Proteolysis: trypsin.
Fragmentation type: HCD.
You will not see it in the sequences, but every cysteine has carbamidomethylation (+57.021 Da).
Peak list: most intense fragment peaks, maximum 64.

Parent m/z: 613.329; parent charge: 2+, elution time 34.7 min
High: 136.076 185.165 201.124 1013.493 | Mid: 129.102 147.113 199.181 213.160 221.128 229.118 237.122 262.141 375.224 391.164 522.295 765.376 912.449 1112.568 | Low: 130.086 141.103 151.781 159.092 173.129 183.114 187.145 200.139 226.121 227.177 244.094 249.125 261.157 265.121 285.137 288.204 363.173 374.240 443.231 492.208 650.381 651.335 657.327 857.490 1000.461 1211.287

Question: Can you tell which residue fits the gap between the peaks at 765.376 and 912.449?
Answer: The gap is 147.073, which matches phenylalanine (F), residue mass 147.068.

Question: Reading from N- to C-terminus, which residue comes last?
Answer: Lysine (K)

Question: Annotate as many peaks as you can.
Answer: y1 +K (147.113), y2 +D (262.141), y3 +L (375.224), y4 +F (522.295), y5 +E (651.335), y6 +N (765.376), y7 +F (912.449), y8 +T (1013.493), y9 +V (1112.568), b2 +IV (213.160), y1-H2O (129.102), y1-NH3 (130.086), a2 (185.165), VT-CO internal (173.129), VT-H2O internal (183.114), VT internal (201.124), TF-CO internal (221.128), LD internal (229.118), NE internal (244.094), TF internal (249.125), FNE internal (391.164), TFNE internal (492.208)

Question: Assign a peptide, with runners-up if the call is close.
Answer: IVTFNEFLDK
Conf.: 0.99
Runners-up: n/a

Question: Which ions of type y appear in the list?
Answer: y1, y2, y3, y4, y5, y6, y7, y8 and y9.

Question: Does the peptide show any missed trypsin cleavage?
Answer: No site was missed.

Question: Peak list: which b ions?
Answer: b2.